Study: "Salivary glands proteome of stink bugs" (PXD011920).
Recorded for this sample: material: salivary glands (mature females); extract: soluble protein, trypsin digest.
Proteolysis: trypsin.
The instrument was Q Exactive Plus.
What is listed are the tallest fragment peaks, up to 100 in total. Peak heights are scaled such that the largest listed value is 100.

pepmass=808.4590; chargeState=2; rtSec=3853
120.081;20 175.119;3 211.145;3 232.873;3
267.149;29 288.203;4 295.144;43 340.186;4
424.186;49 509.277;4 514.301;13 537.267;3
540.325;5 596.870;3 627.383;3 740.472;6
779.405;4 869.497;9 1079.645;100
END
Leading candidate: FFEIPIEILPEIR
Estimated probability: 0.99
Close rivals: none
Theoretical neutral mass: 1614.9021 Da | Precursor error: +0.8 ppm | Matched intensity: 98% | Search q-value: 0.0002 | Precursor neutral mass: 1614.903 Da | Residues the ladder does not order: P5-I6, P10-E11
Annotation: F immonium 120.081; y1 175.119; int IP 211.145; a2 267.149; y2 288.203; b2 295.144; int EIP 340.186; b3 424.186; a4 509.277; y4 514.301; b4 537.267; y9²⁺ 540.325; y10²⁺ 596.870; y5 627.383; y6 740.472; y7 869.497; y9 1079.645